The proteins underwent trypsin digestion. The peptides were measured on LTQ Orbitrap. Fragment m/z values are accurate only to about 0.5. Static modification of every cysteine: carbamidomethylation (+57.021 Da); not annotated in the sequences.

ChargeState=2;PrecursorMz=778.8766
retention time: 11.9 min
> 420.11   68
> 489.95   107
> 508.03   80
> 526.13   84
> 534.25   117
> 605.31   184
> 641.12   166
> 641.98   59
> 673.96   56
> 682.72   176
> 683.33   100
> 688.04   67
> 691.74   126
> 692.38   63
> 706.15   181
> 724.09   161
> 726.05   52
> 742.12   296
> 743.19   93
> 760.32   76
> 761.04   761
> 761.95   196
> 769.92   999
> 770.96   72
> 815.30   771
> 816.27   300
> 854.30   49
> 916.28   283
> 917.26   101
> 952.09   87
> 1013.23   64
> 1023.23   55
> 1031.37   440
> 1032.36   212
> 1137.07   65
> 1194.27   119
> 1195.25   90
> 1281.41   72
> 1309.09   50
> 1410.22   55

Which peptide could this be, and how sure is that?
SSTSYDTPIANTATK [very high, 99%]

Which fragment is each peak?
precursor-H2O(2+) 769.92; y8 815.30; y10 1031.37; y8 13C 816.27; b7 742.12; y9 916.28; y10 13C 1032.36; y6 605.31; y13-H2O(2+) 682.72; b6 641.12; b7-H2O 724.09; y13(2+) 691.74; y11 1194.27; y5 534.25; y9 13C 917.26; b7 13C 743.19; y11 13C 1195.25; b9 952.09; b5 526.13; b5-H2O 508.03; y4 420.11; y10-H2O 1013.23; b6 13C 641.98; b10 1023.23

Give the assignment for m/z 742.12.
The ion b7 gives the peak at m/z 742.12; it corresponds to the first 7 residues (SSTSYDT), charge 1+.

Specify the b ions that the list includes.
b5, b6, b7, b9 and b10.

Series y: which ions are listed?
y4, y5, y6, y8, y9, y10, y11 and y13.

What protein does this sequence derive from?
Metal-pseudopaline receptor CntO (cntO, A0ABN9HYU9, Ralstonia pickettii), residues 46 to 60; the same sequence is also encoded elsewhere (other genes: 3).